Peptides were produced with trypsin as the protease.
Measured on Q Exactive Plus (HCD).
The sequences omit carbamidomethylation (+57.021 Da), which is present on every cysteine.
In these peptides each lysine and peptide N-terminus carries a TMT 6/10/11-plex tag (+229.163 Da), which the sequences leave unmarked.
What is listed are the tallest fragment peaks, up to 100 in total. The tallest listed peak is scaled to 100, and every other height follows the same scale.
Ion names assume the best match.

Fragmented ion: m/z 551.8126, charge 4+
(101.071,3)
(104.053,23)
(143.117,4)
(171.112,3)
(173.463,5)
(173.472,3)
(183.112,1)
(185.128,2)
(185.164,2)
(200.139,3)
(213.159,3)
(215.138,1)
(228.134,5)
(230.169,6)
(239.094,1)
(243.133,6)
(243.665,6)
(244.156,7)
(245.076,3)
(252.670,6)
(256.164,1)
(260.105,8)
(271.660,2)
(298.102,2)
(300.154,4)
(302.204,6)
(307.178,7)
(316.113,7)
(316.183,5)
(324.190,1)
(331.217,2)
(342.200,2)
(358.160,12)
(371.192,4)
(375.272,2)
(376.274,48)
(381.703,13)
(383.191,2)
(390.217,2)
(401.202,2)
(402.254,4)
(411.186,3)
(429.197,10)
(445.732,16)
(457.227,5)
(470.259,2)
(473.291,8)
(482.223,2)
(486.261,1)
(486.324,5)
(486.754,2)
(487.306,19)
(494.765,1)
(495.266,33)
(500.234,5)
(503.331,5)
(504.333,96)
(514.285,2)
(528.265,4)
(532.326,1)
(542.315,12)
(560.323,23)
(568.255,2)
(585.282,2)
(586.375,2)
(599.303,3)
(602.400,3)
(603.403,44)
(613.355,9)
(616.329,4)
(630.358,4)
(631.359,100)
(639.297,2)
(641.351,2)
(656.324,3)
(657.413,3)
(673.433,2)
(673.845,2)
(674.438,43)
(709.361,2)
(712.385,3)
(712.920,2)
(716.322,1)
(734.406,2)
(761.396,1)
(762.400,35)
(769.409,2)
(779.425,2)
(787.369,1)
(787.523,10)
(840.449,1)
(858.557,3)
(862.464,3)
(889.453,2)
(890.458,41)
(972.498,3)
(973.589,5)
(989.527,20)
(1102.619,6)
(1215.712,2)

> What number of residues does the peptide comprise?
Residues: 17.

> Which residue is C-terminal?
The residue is lysine (K).

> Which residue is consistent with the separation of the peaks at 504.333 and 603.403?
gap=99.070; residue=valine (V); residue mass=99.068

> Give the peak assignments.
imm. Q: 101.071
imm. M: 104.053
internal-AV-CO: 143.117
internal-AV: 171.112
internal-AL: 185.128
internal-VL-CO: 185.164
internal-QV-CO: 200.139
internal-VL: 213.159
internal-LE-CO: 215.138
internal-QV: 228.134
intact tag: 230.169
internal-LE: 243.133
y_2-NH3++: 244.156
internal-ED: 245.076
y_2++: 252.670
internal-ALA: 256.164
internal-MQ: 260.105
internal-EDA-H2O: 298.102
internal-DAL: 300.154
y_3++: 302.204
internal-EDA: 316.113
internal-VLE-H2O: 324.190
b_1: 331.217
internal-VLE: 342.200
internal-LED: 358.160
internal-DALA: 371.192
y_1: 376.274
b_2: 402.254
internal-LEDA: 429.197
internal-VLED: 457.227
internal-QVLE: 470.259
b_3: 473.291
y_2-H2O: 486.324
y_2: 504.333
a_4: 532.326
b_4-H2O: 542.315
b_4: 560.323
y_3-NH3: 586.375
y_3: 603.403
b_5-H2O: 613.355
b_5: 631.359
y_4-NH3: 657.413
y_4: 674.438
y_11-H2O++: 712.920
a_6: 734.406
b_6: 762.400
y_5: 787.523
y_6: 858.557
a_7: 862.464
b_7: 890.458
b_8-NH3: 972.498
y_7: 973.589
b_8: 989.527
b_9: 1102.619
y_9: 1215.712

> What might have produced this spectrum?
TAASAMQVLEDALAVQK [99%]

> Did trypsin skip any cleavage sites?
Zero missed sites.

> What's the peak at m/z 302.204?
m/z 302.204 corresponds to y_3++, i.e. the last 3 residues (VQK), charge 2+.